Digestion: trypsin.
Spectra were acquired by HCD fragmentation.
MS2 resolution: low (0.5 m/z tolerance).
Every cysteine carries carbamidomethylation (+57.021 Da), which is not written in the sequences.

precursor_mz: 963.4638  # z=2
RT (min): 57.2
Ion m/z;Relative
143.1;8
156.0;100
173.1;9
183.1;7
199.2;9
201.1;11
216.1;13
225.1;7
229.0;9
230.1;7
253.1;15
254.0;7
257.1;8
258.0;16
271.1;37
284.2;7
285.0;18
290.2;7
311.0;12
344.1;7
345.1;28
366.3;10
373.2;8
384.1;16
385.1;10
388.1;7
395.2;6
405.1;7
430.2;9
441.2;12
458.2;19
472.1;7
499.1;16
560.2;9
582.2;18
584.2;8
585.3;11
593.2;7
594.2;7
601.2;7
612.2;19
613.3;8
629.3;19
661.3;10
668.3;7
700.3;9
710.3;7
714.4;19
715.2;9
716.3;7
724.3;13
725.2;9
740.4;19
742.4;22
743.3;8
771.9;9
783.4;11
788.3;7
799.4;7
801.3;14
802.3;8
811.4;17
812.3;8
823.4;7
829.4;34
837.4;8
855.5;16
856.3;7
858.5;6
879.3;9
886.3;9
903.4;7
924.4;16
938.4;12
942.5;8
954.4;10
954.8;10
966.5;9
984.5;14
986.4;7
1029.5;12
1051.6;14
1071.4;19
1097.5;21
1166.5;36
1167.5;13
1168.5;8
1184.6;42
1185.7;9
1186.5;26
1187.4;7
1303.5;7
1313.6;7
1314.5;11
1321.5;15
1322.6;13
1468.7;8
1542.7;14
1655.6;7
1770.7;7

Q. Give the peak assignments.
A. y1 = 156.0; y2 = 271.1; y3 = 384.1; y4 = 499.1; y5 = 612.2; y6 = 740.4; y7 = 855.5; y8 = 984.5; y9 = 1097.5; y10 = 1184.6; y11 = 1321.5; y11(2+) = 661.3; y12 = 1468.7; y13(2+) = 799.4; b2 = 201.1; b4 = 458.2; b6 = 742.4; b7 = 829.4; b8 = 942.5; b9 = 1071.4; b10 = 1186.5; b11 = 1314.5; b13 = 1542.7; b13(2+) = 771.9; b15 = 1770.7; y2-H2O = 253.1; y7-H2O = 837.4; y10-H2O = 1166.5; y11-H2O = 1303.5; b2-H2O = 183.1; b4-NH3 = 441.2; b6-H2O = 724.3; b7-H2O = 811.4; b8-H2O = 924.4; a2 = 173.1; a4 = 430.2; a7 = 801.3; a6 or b12(2+) = 714.4; parent-H2O(2+) = 954.4; y5+i = 613.3; b6+i = 743.3; y7+i = 856.3; y10+i = 1185.7; b10+i = 1187.4; y11+i = 1322.6

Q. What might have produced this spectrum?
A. LSQEFHSLEDKLDLDH (prob. 99%)